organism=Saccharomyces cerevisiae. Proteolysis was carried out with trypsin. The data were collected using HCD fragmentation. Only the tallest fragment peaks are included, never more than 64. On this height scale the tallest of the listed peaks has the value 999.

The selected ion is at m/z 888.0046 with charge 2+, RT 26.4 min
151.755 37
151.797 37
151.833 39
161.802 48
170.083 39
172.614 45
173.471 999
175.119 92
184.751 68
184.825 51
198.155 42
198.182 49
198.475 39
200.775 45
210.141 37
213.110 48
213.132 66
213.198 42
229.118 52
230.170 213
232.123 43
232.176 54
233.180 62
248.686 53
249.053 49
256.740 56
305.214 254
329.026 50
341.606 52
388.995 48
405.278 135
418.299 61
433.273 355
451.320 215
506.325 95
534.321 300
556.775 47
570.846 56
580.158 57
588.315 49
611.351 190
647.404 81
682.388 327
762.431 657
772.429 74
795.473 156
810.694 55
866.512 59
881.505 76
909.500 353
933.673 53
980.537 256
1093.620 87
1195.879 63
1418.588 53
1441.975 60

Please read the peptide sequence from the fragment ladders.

Precursor: m/z 888.0046; charge: 2+; neutral mass: 1773.995 Da.

y-ion series, C-terminus onward, starting at 19.018 (water plus a proton):
y1 451.320: +432.302 = K(+304.21)
y2 611.351: +160.031 = C(+57.02)
y3 682.388: +71.037 = A
y4 795.473: +113.085 = L/I
y5 866.512: +71.039 = A
Remaining mass between the last y ion and MH+: 908.49 = a stretch of undetermined residues

Beginning at a proton (1.007), read the b ions from the N-terminus:
b1 433.273: +432.266 = Q with the terminal +304.21
b2 534.321: +101.048 = T
b3 647.404: +113.083 = L/I
b4 762.431: +115.027 = D
b5 909.500: +147.069 = F
b6 980.537: +71.037 = A
b7 1093.620: +113.083 = L/I
Last b ion to MH+ minus water: 663.37 = a stretch of undetermined residues

The matched peptide reads (itraq8)-QTLDFAIAC(cam)K(itraq8) and has a calculated mass of 1773.991 Da. Note that the steps do not separate L from I.

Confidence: 99%
Matched peaks: {"451.320": "y1", "611.351": "y2", "682.388": "y3", "795.473": "y4", "866.512": "y5", "433.273": "b1", "534.321": "b2", "647.404": "b3", "762.431": "b4", "909.500": "b5", "980.537": "b6", "1093.620": "b7", "405.278": "a1", "506.325": "a2", "881.505": "a5", "229.118": "int(LD)", "305.214": "tag ion"}